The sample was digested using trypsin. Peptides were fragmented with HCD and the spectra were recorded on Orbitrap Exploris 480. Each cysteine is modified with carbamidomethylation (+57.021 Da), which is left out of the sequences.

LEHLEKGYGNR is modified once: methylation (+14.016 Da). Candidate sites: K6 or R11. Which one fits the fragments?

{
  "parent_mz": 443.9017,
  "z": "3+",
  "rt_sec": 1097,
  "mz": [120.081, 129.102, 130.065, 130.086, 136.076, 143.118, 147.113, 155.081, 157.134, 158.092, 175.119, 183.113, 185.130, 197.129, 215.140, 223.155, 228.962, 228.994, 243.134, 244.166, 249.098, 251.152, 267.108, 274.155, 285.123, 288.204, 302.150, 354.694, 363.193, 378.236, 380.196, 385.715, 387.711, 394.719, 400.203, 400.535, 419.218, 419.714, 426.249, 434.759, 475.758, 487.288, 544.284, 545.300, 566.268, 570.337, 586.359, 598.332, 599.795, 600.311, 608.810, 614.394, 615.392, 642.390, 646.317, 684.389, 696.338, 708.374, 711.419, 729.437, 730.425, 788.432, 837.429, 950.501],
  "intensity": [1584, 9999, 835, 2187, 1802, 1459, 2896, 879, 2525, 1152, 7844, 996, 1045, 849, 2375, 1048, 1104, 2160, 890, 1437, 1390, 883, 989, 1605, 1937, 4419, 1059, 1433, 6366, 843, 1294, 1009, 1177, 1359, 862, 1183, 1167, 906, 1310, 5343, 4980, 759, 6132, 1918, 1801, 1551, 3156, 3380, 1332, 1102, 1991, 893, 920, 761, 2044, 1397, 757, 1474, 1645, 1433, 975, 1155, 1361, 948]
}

Supporting ion data: y1 at 175.119 and y5 at 566.268. Fit: K6, not R11. It is on K6, making the peptide LEHLEK[Methyl]GYGNR.

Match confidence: 0.90
Fragment ions: 175.119 [y1], 363.193 [y9 3+], 544.284 [y9 2+], 475.758 [y8 2+], 215.140 [a2], 608.810 [y10 2+], 136.076 [immonium Y], 566.268 [y5], 708.374 [y6], 354.694 [y6 2+], 837.429 [y7], 599.795 [y10-H2O 2+], 380.196 [b3], 419.218 [y7 2+], 158.092 [y1-NH3], 950.501 [y8], 243.134 [b2]